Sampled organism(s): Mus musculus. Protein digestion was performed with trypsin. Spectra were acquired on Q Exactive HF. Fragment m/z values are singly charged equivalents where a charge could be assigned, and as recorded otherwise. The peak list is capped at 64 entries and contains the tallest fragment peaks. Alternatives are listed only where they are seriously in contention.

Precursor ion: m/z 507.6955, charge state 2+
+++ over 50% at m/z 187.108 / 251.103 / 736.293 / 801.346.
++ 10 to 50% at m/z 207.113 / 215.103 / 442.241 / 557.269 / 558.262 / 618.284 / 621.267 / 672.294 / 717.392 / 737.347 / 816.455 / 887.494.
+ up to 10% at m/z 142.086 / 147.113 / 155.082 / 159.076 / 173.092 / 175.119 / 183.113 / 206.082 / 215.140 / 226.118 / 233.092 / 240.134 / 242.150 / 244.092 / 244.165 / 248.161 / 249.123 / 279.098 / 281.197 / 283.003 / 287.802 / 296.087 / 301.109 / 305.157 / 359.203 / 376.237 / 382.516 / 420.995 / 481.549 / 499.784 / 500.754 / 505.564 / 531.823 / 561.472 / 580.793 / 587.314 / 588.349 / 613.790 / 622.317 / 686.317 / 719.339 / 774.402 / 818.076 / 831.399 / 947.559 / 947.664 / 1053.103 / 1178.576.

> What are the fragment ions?
175.119 is y1, 359.203 is y3, 621.267 is y5, 736.293 is y6, 279.098 is b2, 442.241 is y4-CH4SO, 557.269 is y5-CH4SO, 672.294 is y6-CH4SO, 251.103 is a2

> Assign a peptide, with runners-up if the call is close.
  DYDDM[Oxidation]SPR | 98%